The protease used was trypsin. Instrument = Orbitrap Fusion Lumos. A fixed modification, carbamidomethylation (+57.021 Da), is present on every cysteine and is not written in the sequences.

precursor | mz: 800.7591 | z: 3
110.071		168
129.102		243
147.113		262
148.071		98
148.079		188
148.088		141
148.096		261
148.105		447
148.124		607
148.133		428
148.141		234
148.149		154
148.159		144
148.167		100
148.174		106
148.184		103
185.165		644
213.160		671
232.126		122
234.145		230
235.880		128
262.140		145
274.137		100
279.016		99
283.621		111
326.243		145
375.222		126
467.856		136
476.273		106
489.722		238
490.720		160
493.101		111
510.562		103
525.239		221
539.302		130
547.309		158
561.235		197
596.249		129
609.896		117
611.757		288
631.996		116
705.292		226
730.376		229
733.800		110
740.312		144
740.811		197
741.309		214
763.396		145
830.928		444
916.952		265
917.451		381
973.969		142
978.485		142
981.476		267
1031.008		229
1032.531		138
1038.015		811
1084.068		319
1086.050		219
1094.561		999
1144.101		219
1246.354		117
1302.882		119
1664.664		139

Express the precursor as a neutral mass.
First m/z − 1.00728, then × 3: 2399.255 Da.

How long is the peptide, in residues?
21 residues.

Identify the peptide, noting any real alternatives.
* LVIIEGDLERTEERAELAESK - 0.99

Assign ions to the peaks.
147.11 is y1, 234.15 is y2, 547.31 is y5, 1032.53 is y9, 830.93 is y14^2, 916.95 is y16^2, 981.48 is y17^2, 1038.02 is y18^2, 1094.56 is y19^2, 1144.10 is y20^2, 213.16 is b2, 326.24 is b3, 1084.07 is b19^2, 129.10 is y1-H2O, 1086.05 is y19-NH3^2, 185.17 is a2, 917.45 is y16^2+i

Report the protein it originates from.
Tropomyosin alpha-3 chain (TPM3, P06753), residues 170 to 190.

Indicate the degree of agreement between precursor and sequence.
We calculate m/z 800.7587, so the error is +0.5 ppm.

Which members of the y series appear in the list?
y1, y2, y5, y9, y14, y16, y17, y18, y19 and y20.